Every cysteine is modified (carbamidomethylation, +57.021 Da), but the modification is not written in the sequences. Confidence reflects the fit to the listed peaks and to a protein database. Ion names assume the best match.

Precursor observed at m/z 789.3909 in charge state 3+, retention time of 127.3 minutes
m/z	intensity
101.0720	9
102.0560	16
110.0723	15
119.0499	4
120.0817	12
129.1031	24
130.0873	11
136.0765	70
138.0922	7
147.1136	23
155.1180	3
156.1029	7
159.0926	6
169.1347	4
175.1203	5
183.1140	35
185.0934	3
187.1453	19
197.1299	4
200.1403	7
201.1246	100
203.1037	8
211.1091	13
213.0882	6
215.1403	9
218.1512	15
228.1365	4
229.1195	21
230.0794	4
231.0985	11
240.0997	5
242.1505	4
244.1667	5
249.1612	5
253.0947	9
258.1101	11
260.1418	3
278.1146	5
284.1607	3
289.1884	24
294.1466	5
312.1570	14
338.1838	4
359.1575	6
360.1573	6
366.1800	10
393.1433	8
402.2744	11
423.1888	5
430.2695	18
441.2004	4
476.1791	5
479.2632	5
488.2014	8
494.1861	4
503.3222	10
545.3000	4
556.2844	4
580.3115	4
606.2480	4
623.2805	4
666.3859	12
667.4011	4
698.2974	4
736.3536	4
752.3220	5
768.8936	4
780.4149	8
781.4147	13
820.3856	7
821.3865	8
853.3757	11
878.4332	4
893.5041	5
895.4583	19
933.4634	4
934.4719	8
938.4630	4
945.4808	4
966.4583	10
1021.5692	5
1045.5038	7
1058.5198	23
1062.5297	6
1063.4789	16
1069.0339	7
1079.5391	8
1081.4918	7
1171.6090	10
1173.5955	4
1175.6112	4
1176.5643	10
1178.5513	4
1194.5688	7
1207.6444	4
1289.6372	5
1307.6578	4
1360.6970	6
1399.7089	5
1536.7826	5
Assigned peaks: {"y1": 147.1136, "y2": 218.1512, "y3": 289.1884, "y4": 402.2744, "y5": 503.3222, "y6": 666.3859, "y7": 781.4147, "y8": 895.4583, "y9": 1058.5198, "y10": 1171.6090, "y12": 1399.7089, "y13": 1536.7826, "y13^2+": 768.8936, "y18^2+": 1069.0339, "b2": 229.1195, "b8": 966.4583, "b9": 1081.4918, "b10": 1194.5688, "b11": 1307.6578, "y1-18": 129.1031, "y1-17": 130.0873, "y2-18": 200.1403, "y8-17": 878.4332, "y16-17^2+": 945.4808, "b2-18": 211.1091, "b3-18": 312.1570, "b4-18": 441.2004, "b6-18": 698.2974, "b9-18": 1063.4789, "b10-18": 1176.5643, "b11-18": 1289.6372, "a1": 102.0560, "a2": 201.1246, "a8": 938.4630, "int. TI-28": 187.1453, "int. TI-18": 197.1299, "int. TE-28": 203.1037, "int. TE-18": 213.0882, "int. TI": 215.1403, "int. ND": 230.0794, "int. TE": 231.0985, "int. EQ-18": 240.0997, "int. HD": 253.0947, "int. EQ": 258.1101, "int. YN": 278.1146, "int. TEQ": 359.1575, "int. IHD": 366.1800, "int. YND": 393.1433, "int. IHDI": 479.2632, "int. TEQE": 488.2014, "imm Q": 101.0720, "imm H": 110.0723, "imm Y": 136.0765}
First choice: EVTEQEIHDIIYNDYTIAAK via the M+1 peak
Confidence: 90%
Formula: C105H161N25O37
Theoretical neutral mass: 2364.1485 Da
Backbone bonds with an ion: 14 of 19
Protein: Probable NADPH dehydrogenase (CAALFM_C601420CA, Q5A4J9)
Location: 160-179
Species: Candida albicans
Stretches of unproven order: E1-V2, T3-I7

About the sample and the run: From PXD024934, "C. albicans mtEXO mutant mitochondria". Biological source: Candida albicans. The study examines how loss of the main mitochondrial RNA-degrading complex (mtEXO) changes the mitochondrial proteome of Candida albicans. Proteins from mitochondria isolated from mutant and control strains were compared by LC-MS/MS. Sample conditions: material: isolated mitochondria; extract: FASP trypsin digest. The digest was prepared with trypsin. Mass spectrometer LTQ Orbitrap Elite, fragmentation HCD.